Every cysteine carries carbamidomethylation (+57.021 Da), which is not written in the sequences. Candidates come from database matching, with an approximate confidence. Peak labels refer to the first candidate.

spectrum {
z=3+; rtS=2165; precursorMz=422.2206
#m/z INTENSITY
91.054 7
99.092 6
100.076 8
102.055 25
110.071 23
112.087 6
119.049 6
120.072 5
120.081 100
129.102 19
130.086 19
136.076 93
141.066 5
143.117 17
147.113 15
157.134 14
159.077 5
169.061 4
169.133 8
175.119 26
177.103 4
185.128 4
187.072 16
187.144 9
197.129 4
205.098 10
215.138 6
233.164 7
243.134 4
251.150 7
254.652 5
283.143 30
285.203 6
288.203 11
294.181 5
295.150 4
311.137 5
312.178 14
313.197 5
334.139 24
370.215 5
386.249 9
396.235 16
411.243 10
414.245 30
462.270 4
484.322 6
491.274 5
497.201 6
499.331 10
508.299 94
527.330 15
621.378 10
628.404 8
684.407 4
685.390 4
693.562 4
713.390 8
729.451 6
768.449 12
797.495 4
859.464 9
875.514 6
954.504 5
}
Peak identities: 102.055 imm. E | 110.071 imm. H | 112.087 imm. R-NH3 | 120.081 imm. F | 136.076 imm. Y | 159.077 internal GE-CO | 169.061 internal GE-H2O | 169.133 internal PV-CO | 175.119 y1 | 177.103 internal FG-CO | 187.072 internal GE | 197.129 internal PV | 205.098 internal FG | 254.652 y4++ | 283.143 a2 | 295.150 y2-NH3 | 311.137 b2 | 312.178 y2 | 334.139 internal FGE | 411.243 y3 | 491.274 y4-NH3 | 497.201 b4 | 508.299 y4 | 621.378 y5 | 768.449 y6 | 954.504 y8
Proposed peptides: {"YFGEFLPVHR": "99%"}
Mods: none
Elemental formula: C62H85N15O14
Precursor error: -0.1 ppm
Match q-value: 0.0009
Protein: Protein translocase subunit SecA (secA, E6MGH3)
Measured neutral mass: 1263.640 Da
Order taken from the database: Y1-F2, G3-E4

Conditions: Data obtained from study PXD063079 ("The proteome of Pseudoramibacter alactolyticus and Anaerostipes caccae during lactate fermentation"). The study's record names Anaerostipes caccae and Pseudoramibacter alactolyticus. Conditions of this sample: material: cells; time: mid-exponential phase. Digestion of the proteins employed trypsin. Fragment spectra were generated by HCD and measured on Q Exactive.